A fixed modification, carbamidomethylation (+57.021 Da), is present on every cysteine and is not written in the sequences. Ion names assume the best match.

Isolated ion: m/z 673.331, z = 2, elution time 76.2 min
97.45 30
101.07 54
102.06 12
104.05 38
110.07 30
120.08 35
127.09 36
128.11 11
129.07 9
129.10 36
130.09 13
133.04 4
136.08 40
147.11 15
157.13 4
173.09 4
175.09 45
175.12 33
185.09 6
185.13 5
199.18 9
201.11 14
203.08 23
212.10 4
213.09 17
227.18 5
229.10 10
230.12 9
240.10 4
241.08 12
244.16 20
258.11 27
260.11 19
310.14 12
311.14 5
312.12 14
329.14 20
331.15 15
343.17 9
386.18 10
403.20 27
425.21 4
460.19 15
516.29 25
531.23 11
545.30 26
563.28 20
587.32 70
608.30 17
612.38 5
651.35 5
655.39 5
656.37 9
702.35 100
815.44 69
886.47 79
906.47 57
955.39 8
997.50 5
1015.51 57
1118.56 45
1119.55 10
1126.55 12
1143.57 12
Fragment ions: {"y(1)": 175.12, "y(3)": 403.20, "y(4)": 516.29, "y(5)": 587.32, "y(6)": 702.35, "y(7)": 815.44, "y(8)": 886.47, "y(9)": 1015.51, "y(10)": 1143.57, "b(2)": 203.08, "b(3)": 331.15, "b(4)": 460.19, "b(5)": 531.23, "y(3)-NH3": 386.18, "y(9)-H2O": 997.50, "y(10)-NH3": 1126.55, "y(10)-H2O++": 563.28, "a(2)": 175.09, "internal AI-CO": 157.13, "internal AI": 185.13, "internal QE-CO": 230.12, "internal QE-H2O": 240.10, "internal QE": 258.11, "internal MQ": 260.11, "internal QEA-H2O": 311.14, "internal QEA": 329.14, "immonium Q": 101.07, "immonium E": 102.06, "immonium M": 104.05}
Best match: AMQEAIDAINNR
Chance of being right: 0.99
Mods: none | Chemical formula: C54H92N18O20S | Matched intensity: 58% | Measured neutral mass: 1344.647 Da | Residues the ladder does not order: A1-M2

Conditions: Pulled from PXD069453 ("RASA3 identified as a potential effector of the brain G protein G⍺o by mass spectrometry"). Sample source (organism): Mus musculus. Recorded for this sample: material: whole brain lysate immunoprecipitate; treatment: anti-Gαo IP, GDP; dose: 100 µM nucleotide; extract: gel plug in-gel tryptic digest. The protein sample was treated with trypsin for digestion. Spectra were recorded on Q Exactive Plus using HCD fragmentation.